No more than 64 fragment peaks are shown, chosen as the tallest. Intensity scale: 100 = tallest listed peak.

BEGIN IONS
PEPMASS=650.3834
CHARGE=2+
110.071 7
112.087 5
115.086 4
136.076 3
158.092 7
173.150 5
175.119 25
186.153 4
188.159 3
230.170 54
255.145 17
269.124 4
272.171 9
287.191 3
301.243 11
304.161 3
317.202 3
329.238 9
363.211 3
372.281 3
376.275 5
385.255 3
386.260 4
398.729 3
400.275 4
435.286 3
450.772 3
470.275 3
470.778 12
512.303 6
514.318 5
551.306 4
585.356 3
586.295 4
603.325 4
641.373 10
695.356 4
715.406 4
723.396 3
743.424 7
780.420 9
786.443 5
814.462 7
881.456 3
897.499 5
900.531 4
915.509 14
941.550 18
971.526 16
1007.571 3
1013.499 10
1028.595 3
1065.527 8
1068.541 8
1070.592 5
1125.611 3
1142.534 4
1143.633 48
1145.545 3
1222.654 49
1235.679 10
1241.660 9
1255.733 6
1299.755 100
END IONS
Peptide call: (+229.16)-VGQAGTATLPR
Chance of being right: 99%
PTMs: a TMT 6/10/11-plex tag on the N-terminus; Theoretical neutral mass: 1298.7509 Da; Explained intensity: 52%; Backbone bonds with an ion: 9 of 10; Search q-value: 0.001; Protein: Catenin delta-1 (CTNND1, O60716); Organism: Homo sapiens; Order not shown by the fragments: G5-T6
Identified fragments:
* 175.12 = y1
* 272.17 = y2
* 385.26 = y3
* 715.41 = y7
* 786.44 = y8
* 971.53 = y10
* 329.24 = b1
* 386.26 = b2
* 514.32 = b3
* 585.36 = b4
* 743.42 = b6
* 814.46 = b7
* 915.51 = b8
* 1028.60 = b9
* 158.09 = y1-NH3
* 255.15 = y2-NH3
* 897.50 = b8-H2O
* 301.24 = a1
* 641.37 = parent-H2O^2
* 1299.76 = parent
* 112.09 = R-NH3 immonium
* 230.17 = whole tag

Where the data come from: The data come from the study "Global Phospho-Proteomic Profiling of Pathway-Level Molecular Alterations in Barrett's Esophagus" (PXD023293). Source species: Homo sapiens. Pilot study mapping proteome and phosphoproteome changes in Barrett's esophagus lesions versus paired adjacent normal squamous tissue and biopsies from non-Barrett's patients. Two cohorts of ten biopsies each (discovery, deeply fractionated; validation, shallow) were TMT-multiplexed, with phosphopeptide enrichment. Experimental condition: material: esophageal biopsy; multiplexed: Barrett's esophagus, paired adjacent normal and non-Barrett's control biopsies. Cleaved with trypsin. Acquisition was done on Q Exactive HF-X. Charge deconvolution was applied to those fragments whose charge was readable.